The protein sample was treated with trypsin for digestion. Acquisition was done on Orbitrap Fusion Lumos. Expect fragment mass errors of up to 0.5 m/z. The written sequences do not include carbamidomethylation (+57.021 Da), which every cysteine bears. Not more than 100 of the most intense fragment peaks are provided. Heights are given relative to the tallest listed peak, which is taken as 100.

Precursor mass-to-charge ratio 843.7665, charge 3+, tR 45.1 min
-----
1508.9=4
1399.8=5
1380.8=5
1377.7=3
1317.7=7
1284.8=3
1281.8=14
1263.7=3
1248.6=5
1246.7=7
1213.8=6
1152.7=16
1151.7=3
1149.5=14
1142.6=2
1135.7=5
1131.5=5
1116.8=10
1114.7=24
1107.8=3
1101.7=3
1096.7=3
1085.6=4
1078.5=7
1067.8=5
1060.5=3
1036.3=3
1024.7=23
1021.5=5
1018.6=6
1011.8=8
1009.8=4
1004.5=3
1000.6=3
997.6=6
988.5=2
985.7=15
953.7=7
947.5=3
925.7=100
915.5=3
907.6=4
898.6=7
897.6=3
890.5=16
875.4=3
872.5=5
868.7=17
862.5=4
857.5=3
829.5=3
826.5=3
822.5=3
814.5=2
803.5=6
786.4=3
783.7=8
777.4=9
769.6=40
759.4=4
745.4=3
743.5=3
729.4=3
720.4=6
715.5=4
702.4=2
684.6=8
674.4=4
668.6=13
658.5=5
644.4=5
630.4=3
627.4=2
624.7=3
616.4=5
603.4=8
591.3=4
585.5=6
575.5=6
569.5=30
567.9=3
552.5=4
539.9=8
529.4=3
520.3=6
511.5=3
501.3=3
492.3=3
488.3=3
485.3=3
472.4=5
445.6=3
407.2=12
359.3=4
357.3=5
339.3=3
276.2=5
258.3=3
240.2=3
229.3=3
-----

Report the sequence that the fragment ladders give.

Neutral mass 2528.278 Da (precursor m/z 843.7665, 3+).

y-ion ladder, read starting at the C-terminus, from H2O plus a proton (19.018):
y ion 472.4: +453.4 = a gap of unknown composition
y ion 569.5: +97.1 = P
y ion 668.6: +99.1 = V
y ion 769.6: +101.0 = T
y ion 868.7: +99.1 = V
y ion 925.7: +57.0 = G
y ion 1024.7: +99.0 = V
y ion 1152.7: +128.0 = K/Q
y ion 1281.8: +129.1 = E
y ion 1380.8: +99.0 = V
y ion 1508.9: +128.1 = a gap that may be K/Q, or A + G (this step gives no order)
Spacing between the final y ion and MH+: 1020.4 = a gap of unknown composition

b ladder, starting at 1.007 for a proton, read from the N-terminus:
b2 276.2: +275.2 = a gap that may be C(+57.02) + D, or F + K/Q, or K/Q + M(+15.99) (this step gives no order)
b3 407.2: +131.0 = M
b4 520.3: +113.1 = L/I
b5 591.3: +71.0 = A
b6 720.4: +129.1 = E
b7 777.4: +57.0 = G
b8 890.5: +113.1 = L/I
b9 1021.5: +131.0 = M
b10 1078.5: +57.0 = G
b11 1149.5: +71.0 = A
b12 1248.6: +99.1 = V
b13 1377.7: +129.1 = E

Combined: [275.2]MLAEGLMGAVE(K/Q)VGVTVP[453.4]. These steps give only the mass of each gap. Leu and Ile weigh the same, so both are written L.

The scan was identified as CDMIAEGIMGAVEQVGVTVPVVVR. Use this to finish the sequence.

C(cam)D weighs 275.058, for the gap of 275.2.
VVVR weighs 453.306, for the gap of 453.4.
The whole peptide comes to 2528.280 Da, against 2528.278 measured.

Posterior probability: 0.99
Peak labels: 276.2 b(2); 407.2 b(3); 472.4 y(4); 520.3 b(4); 539.9 b(10)^2+; 552.5 y(5)-NH3; 569.5 y(5); 591.3 b(5); 668.6 y(6); 720.4 b(6); 759.4 b(7)-H2O; 769.6 y(7); 777.4 b(7); 868.7 y(8); 890.5 b(8); 925.7 y(9); 1021.5 b(9); 1024.7 y(10); 1060.5 b(10)-H2O; 1078.5 b(10); 1131.5 b(11)-H2O; 1149.5 b(11); 1152.7 y(11); 1248.6 b(12); 1281.8 y(12); 1377.7 b(13); 1380.8 y(13); 1508.9 y(15)